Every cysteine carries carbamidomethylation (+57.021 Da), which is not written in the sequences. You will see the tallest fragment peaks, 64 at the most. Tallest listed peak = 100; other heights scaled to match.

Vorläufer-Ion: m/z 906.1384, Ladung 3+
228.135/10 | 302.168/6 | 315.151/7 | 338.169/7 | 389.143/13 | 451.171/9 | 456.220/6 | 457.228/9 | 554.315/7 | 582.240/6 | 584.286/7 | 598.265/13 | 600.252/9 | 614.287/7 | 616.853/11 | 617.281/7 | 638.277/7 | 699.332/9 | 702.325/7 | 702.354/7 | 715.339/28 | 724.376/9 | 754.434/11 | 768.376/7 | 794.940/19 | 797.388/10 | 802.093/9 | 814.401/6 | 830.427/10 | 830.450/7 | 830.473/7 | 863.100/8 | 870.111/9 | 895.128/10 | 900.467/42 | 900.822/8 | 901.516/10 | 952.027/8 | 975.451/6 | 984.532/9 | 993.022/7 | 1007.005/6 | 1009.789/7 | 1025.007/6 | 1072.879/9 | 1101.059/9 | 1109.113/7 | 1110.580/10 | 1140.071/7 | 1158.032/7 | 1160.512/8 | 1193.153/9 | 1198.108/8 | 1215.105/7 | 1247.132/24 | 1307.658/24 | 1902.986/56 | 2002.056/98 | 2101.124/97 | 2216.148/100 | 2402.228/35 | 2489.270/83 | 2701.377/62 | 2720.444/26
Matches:
  INSWDVVNEALNEDGTLRPSVFLK: highly likely
Calculated monoisotopic mass: 2715.3868 Da; Mass error: +2.4 ppm; Bonds covered: 9 of 23; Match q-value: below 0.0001; Protein match: Beta-xylanase (SAMN05444388_12214, A0A1M5W1K5); Location: 145-168; Observed mass: 2715.393 Da; Residues the ladder does not order: I1-N2, N8-E9, L11-E13, D14-K24
Ion assignments:
mz,ion
2216.148,y20+
2002.056,y18+
2101.124,y19+
2489.270,y22+
1902.986,y17+
900.467,precursor-NH3+++
2402.228,y21+
715.339,b6+
794.940,y14++
598.265,b5-H2O+
389.143,internal SWD
616.853,y11++
228.135,b2+
797.388,b7-NH3+
830.427,y22+++
830.450,y15++
993.022,y18-NH3++
814.401,b7+

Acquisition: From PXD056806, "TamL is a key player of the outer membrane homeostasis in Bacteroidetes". The sample under study is from Flavobacterium johnsoniae. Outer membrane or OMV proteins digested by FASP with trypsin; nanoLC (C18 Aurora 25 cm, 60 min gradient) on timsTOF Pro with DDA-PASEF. Proteins were cut into peptides with trypsin. Analysis was carried out on timsTOF Pro.